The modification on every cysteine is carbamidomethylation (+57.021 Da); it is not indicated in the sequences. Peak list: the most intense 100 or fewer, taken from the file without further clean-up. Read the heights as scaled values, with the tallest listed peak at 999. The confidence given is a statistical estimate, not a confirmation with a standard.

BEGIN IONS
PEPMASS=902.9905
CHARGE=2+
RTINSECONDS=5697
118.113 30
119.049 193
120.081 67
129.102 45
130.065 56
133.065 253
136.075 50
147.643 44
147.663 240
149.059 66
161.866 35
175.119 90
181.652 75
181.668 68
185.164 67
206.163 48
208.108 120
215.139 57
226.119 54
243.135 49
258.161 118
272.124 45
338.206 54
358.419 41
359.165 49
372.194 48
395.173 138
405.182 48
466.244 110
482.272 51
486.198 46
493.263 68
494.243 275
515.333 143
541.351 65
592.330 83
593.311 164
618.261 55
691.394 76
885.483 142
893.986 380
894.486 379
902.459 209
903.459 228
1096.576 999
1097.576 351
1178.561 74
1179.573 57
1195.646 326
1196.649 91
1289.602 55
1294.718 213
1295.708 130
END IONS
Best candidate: QPWVVVPNPTGDQLVR 90%
Calculated mass: 1803.9632 Da | Error: +1.8 ppm | Intensity explained: 57% | Bond coverage: 7 of 15 | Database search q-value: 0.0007 | Taxon: Mycobacterium tuberculosis | Precursor neutral mass: 1803.966 Da
Ion assignments: y1 175.12; b2-H2O 208.11; b2 226.12; b3-NH3 395.17; b4-NH3 494.24; y4 515.33; b5-H2O 592.33; b5-NH3 593.31; b6-H2O 691.39; y8 885.48; p-H2O^2 893.99; p-H2O^2 iso1 894.49; y10 1096.58; y10 iso1 1097.58; y11 1195.65; y11 iso1 1196.65; y12 1294.72

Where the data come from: The origin of the sample is Mycobacterium tuberculosis H37Rv. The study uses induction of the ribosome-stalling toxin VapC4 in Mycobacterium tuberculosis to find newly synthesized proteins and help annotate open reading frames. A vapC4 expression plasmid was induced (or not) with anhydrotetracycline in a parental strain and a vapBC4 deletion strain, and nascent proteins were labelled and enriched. Digested with trypsin. The instrument in this experiment was Orbitrap Eclipse.